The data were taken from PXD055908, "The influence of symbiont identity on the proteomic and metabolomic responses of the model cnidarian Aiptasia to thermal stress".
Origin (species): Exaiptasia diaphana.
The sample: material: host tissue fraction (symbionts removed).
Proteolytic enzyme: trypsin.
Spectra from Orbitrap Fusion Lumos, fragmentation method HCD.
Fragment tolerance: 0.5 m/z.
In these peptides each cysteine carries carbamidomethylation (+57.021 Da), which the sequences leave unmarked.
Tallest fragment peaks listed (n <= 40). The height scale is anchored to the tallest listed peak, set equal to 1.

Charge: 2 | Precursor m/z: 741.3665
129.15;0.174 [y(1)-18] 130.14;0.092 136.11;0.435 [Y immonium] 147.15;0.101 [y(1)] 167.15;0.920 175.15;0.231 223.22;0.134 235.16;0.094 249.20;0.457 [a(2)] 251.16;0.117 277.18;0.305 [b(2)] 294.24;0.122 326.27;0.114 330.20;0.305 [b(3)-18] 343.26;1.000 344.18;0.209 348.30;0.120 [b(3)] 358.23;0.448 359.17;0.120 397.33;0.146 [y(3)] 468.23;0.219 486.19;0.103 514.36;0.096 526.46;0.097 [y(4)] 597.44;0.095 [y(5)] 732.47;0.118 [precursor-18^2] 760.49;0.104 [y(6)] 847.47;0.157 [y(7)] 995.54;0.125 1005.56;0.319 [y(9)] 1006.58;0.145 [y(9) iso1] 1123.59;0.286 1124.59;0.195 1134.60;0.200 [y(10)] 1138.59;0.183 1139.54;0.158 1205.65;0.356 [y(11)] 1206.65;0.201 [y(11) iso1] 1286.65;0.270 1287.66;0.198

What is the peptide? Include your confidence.
IYAEGTSYAEHLK, probability 0.99

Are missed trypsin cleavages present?
No, none.